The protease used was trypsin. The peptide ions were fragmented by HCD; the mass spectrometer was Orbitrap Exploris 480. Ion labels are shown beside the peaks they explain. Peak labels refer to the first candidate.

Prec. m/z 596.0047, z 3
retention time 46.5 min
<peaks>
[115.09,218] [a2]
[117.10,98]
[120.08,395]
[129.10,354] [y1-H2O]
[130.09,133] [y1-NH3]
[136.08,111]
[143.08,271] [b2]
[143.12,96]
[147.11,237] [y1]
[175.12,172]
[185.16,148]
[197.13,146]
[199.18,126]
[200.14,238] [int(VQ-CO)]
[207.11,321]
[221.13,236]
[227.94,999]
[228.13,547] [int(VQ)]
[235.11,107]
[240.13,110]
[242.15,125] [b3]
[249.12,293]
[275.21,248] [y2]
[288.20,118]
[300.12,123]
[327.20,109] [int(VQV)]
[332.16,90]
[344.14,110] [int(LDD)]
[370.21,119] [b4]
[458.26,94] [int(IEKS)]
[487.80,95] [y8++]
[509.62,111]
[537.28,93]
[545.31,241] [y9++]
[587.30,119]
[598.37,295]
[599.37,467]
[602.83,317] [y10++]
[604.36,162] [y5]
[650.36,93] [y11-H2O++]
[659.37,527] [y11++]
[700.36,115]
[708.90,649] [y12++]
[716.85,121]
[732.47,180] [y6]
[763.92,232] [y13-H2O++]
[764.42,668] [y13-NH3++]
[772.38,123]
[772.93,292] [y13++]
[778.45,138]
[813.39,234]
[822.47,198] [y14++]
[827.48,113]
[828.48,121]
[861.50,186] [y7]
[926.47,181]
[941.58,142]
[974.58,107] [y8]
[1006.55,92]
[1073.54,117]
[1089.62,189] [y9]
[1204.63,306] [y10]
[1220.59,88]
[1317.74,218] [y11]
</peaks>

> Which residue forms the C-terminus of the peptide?
K (lysine).

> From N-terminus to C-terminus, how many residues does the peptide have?
Its length is 16 residues.

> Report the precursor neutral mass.
Result 1784.992 Da; calc: (m/z − 1.00728) × 3.

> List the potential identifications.
AAVQVLDDIEKSLEKK - 0.99